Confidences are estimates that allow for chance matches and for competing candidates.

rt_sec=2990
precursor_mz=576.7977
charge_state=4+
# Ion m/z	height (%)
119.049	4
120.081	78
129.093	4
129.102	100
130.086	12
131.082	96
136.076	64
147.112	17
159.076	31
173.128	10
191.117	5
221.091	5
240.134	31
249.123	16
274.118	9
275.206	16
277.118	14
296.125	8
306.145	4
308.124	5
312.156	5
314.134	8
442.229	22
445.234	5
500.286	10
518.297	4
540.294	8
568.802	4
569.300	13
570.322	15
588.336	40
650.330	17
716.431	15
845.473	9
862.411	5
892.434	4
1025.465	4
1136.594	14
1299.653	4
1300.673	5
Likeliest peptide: SAFEKLESIYGSFEKPSEKK, confident, 99%
Formula: C105H162N24O34; Calculated mass: 2303.1685 Da; Backbone bonds with an ion: 11 of 19; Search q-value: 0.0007; Stretches of unproven order: S1-A2, E4-S8, S12-F13, P16-E18
Labelled peaks:
120.081  immonium F
129.102  y(1)-H2O
130.086  y(1)-NH3
131.082  a(2)
136.076  immonium Y
147.112  y(1)
159.076  b(2)
221.091  YG internal
249.123  FE-CO internal
275.206  y(2)
277.118  FE internal
296.125  PSE-H2O internal
306.145  b(3)
308.124  YGS internal
314.134  PSE internal
442.229  EKPS internal
518.297  FEKL internal
540.294  y(9)^2
568.802  y(10)^2
570.322  y(5)-H2O
588.336  y(5)
650.330  y(11)^2
716.431  y(6)
845.473  y(7)
892.434  b(8)
1136.594  y(10)
1299.653  y(11)

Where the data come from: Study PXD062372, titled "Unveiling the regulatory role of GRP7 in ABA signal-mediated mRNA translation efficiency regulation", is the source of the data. The biological source of the sample is Arabidopsis thaliana. Anti-FLAG immunoprecipitation from three-day-old seedlings; elution in SDS buffer, Coomassie gel, in-gel DTT reduction, iodoacetamide alkylation, trypsin digestion, acetonitrile peptide extraction; nanoLC-MS/MS on Q Exactive. Conditions of this sample: material: seedlings, 3 days old; strain: Col-0; genotype: pACTIN2::FLAG-eL18y transgenic; extract: anti-FLAG immunoprecipitate; method: in-gel digest, nanoLC-MS/MS Q Exactive. Protease for the digest: trypsin. Fragmentation technique: HCD.